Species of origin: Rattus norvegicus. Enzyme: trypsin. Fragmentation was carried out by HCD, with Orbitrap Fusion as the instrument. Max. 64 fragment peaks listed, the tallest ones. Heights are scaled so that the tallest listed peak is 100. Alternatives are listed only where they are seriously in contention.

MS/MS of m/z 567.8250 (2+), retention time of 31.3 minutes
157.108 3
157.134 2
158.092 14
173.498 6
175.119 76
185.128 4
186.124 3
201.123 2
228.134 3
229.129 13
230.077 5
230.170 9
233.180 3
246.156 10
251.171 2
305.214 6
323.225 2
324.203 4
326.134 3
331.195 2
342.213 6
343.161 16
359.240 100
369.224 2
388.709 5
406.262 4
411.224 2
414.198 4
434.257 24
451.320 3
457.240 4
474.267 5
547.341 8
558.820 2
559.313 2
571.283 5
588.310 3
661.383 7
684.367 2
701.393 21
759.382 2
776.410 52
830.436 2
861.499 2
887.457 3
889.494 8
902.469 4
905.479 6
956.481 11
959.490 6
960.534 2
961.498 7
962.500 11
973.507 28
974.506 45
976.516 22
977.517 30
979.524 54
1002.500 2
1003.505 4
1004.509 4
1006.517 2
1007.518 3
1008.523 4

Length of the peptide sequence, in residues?
The peptide is 7 residues long.

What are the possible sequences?
(tmtpro)-ELNDLAR (0.99)

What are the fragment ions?
359.240	y3
175.119	y1
776.410	b4
434.257	b1
701.393	y6
343.161	int(LND)
158.092	y1-17
229.129	y2-17
246.156	y2
547.341	b2
889.494	b5
661.383	b3
342.213	y3-17
305.214	cleaved tag
474.267	y4
571.283	y5-17
230.077	int(ND)
457.240	y4-17
406.262	a1
185.128	int(LA)
414.198	int(NDLA)
157.108	y1-18
588.310	y5
228.134	int(LN)
684.367	y6-17
558.820	precursor-18^2+
861.499	a5
559.313	precursor-17^2+
157.134	int(LA-28)
759.382	b4-17
960.534	b6